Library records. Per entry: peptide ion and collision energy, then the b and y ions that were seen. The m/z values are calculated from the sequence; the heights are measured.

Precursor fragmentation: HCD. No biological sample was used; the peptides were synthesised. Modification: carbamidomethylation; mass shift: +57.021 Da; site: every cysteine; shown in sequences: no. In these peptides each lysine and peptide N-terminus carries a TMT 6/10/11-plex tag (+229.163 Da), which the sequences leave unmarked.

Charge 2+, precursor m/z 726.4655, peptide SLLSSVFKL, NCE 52
  317.202 | 999 = b1
  430.286 | 529 = b2
  489.360 | 70 = y2
  543.370 | 240 = b3
  630.402 | 190 = b4
  636.428 | 40 = y3
  717.434 | 100 = b5
  816.503 | 10 = b6
  909.561 | 10 = y6

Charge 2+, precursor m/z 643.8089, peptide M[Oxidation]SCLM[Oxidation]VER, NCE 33
  175.119 | 999 = y1
  304.162 | 50 = y2
  377.206 | 160 = b1
  403.230 | 70 = y3
  464.238 | 50 = b2
  624.268 | 70 = b3
  737.352 | 150 = b4
  823.380 | 130 = y6
  884.388 | 140 = b5
  910.412 | 150 = y7
  983.456 | 80 = b6
  1112.499 | 90 = b7

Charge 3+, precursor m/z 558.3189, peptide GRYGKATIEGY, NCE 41
  182.081 | 999 = y1
  222.150 | 114 = b2++
  239.103 | 522 = y2
  443.293 | 91 = b2
  510.821 | 148 = b5++
  546.340 | 125 = b6++
  596.864 | 443 = b7++
  653.406 | 79 = b8++
  663.378 | 261 = b4
  717.927 | 102 = b9++
  1010.572 | 91 = y7